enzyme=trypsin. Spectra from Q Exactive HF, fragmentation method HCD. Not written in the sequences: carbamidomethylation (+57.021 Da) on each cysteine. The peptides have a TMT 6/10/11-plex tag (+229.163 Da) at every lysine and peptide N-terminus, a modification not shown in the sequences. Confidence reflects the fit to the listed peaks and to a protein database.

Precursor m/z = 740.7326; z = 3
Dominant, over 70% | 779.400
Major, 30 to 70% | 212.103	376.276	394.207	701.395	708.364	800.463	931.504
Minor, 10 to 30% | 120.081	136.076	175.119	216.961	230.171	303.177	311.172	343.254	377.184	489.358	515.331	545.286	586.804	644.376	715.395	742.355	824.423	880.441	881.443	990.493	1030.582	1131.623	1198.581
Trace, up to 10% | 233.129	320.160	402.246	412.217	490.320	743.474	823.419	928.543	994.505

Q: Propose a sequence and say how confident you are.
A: M[Oxidation]M[Oxidation]AIAPNVTVMVGELVGAR, probability 99%

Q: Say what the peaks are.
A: y1 175.12 | int PN 212.10 | intact tag 230.17 | y3 303.18 | int PNV 311.17 | y4 402.25 | int PNVT 412.22 | y5 515.33 | y6 644.38 | y7 701.40 | b4 708.36 | b5 779.40 | y8 800.46 | y9 931.50 | b7 990.49 | y10 1030.58 | y11 1131.62

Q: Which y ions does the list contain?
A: y1, y3, y4, y5, y6, y7, y8, y9, y10 and y11.

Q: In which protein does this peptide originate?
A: Nucleolar protein 58 (Nop58, Q9QZ86), residues 279 to 297.

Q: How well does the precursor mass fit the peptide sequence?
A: The error is +3.6 ppm relative to the theoretical m/z of 740.7299.